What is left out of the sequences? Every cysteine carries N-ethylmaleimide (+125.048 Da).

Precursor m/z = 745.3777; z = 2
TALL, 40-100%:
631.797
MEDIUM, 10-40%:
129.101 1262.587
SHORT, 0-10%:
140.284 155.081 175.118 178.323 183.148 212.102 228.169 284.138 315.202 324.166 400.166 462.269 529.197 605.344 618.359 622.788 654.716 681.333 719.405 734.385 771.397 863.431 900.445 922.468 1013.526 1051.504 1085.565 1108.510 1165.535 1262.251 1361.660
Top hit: KVPGGGMEESMLVR - 0.99
Molecular formula: C62H108N18O20S2
Error: -1.4 ppm
Share of listed intensity explained: 79%
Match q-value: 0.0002
Precursor neutral mass: 1488.741 Da
Order not shown by the fragments: G6-M7, S10-V13
Marked peaks: 155.081 (internal PG), 175.118 (y1), 212.102 (internal PGG), 228.169 (b2), 400.166 (internal PGGGM), 605.344 (y5), 622.788 (y12-H2O^2), 631.797 (y12^2), 681.333 (y13^2), 734.385 (y6), 863.431 (y7), 1051.504 (y9), 1108.510 (y10), 1165.535 (y11), 1262.587 (y12), 1361.660 (y13)

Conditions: Species listed for the study: Yarrowia lipolytica and Rhodotorula toruloides. Recorded for this sample: strain: IFO0880; material: cells; method: label-free data-dependent acquisition, Orbitrap Fusion Lumos. Digestion was done with trypsin. Tandem mass spectra were obtained by HCD.